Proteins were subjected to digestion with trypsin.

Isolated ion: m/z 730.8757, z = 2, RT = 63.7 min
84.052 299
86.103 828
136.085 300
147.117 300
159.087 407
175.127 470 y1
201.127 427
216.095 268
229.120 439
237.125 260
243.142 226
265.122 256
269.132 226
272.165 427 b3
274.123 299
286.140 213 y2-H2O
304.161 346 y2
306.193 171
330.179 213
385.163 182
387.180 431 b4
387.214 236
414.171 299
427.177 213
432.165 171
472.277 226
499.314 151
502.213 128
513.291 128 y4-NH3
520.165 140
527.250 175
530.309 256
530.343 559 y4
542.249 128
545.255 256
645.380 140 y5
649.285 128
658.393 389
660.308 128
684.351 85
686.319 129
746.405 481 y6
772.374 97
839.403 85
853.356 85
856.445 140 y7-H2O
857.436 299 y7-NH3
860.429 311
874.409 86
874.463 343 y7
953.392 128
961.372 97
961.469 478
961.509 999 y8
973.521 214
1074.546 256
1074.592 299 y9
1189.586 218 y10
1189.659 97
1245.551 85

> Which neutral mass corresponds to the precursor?
It is 1459.737 Da, since (m/z − 1.00728) × 2 gives that value.

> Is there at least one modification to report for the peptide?
None to report.

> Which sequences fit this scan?
TGLDISQTDIIER [very high]

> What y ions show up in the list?
y1, y2, y4, y5, y6, y7, y8, y9 and y10.

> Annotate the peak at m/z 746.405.
The ion y6 accounts for m/z 746.405: the last 6 residues (TDIIER), charge 1+.